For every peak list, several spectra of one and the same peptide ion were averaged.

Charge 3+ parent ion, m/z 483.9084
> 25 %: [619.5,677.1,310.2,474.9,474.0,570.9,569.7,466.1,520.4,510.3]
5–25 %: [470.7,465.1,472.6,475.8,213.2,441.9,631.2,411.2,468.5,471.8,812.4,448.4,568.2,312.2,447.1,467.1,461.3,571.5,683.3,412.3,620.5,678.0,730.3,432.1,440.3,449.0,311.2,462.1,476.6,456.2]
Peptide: PDVVVKEDEEYK (99%)
Modifications: none; Share of listed intensity explained: 54%; Cleavages seen: 9 of 11; Protein's organism: Rattus norvegicus
Fragment assignments: 310.2: y2 | 568.2: y4 | 683.3: y5 | 812.4: y6 | 470.7: y7²⁺ | 520.4: y8²⁺ | 569.7: y9²⁺ | 619.5: y10²⁺ | 677.1: y11²⁺ | 213.2: b2 | 312.2: b3 | 411.2: b4 | 510.3: b5 | 441.9: b8²⁺ | 570.9: b10²⁺

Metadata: Origin (species): Rattus norvegicus. Fragmentation technique: CID. Fragments were measured at unit resolution, so match them within 0.5 m/z.